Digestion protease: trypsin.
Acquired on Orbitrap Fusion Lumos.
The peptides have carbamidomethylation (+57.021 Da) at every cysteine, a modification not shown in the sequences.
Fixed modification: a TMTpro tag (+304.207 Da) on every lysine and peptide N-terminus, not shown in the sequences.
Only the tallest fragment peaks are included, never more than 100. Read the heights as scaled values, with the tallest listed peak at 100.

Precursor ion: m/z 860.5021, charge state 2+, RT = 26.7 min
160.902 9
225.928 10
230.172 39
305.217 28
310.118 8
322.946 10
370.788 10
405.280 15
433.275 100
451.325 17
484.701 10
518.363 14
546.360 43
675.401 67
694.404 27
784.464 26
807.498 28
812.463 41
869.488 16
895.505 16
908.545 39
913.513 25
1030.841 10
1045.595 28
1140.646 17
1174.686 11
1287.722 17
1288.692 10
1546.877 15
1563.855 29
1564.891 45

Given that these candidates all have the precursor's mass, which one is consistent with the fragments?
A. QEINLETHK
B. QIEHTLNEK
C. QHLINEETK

B.

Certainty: confident, 99%
Annotated peaks: 305.217 = whole tag | 405.280 = a(1) | 433.275 = b(1) | 451.325 = y(1) | 518.363 = a(2) | 546.360 = b(2) | 675.401 = b(3) | 694.404 = y(3) | 784.464 = a(4) | 807.498 = y(4) | 812.463 = b(4) | 895.505 = b(5)-H2O | 908.545 = y(5) | 913.513 = b(5) | 1045.595 = y(6) | 1140.646 = b(7) | 1287.722 = y(8)